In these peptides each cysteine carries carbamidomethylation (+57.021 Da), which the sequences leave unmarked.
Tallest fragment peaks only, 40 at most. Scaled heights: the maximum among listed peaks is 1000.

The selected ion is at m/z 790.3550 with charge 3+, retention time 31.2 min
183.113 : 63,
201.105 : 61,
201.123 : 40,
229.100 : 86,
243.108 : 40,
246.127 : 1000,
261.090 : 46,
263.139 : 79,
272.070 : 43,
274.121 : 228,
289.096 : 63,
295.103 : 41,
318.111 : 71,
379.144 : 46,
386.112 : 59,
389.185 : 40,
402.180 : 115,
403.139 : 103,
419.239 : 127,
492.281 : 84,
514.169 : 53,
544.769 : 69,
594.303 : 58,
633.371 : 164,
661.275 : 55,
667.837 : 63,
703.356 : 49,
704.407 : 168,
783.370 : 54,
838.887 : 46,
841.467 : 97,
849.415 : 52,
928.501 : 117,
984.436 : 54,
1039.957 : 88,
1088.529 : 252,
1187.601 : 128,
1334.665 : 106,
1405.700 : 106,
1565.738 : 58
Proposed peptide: CIQCNQCAFVCSHATIRPF, 99%
Modified residues: only the fixed ones
Calculated mass: 2368.0333 Da
Bond coverage: 13 of 18
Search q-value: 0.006
Source protein: Pyruvate:ferredoxin oxidoreductase (nifJ, C7GD83)
Position in protein: 697-715
Taxon: Roseburia intestinalis
Residues whose order the peaks leave open: C1-I2, C4-Q6, T15-I16, P18-F19
Matched peaks:
243.108: int(NQ)
246.127: a2
263.139: y2
274.121: b2
289.096: int(QC)
379.144: int(CAF)
402.180: b3
403.139: int(QCN)
419.239: y3
544.769: y9(2+)
594.303: y10(2+)
633.371: y5
667.837: y11(2+)
703.356: y12(2+)
704.407: y6
783.370: y13(2+)
838.887: y14-NH3(2+)
841.467: y7
928.501: y8
984.436: y16(2+)
1039.957: y17-NH3(2+)
1088.529: y9
1187.601: y10
1334.665: y11
1405.700: y12
1565.738: y13

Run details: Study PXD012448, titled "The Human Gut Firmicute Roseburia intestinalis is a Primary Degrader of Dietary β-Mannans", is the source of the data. The analysed material came from Roseburia intestinalis L1-82. Sample details: strain: L1-82; genome: PRJNA30005; medium: YCFA with 0.5% glucose; time: mid-exponential phase. Cleavage enzyme: trypsin. Recorded with HCD fragmentation (instrument: Q Exactive).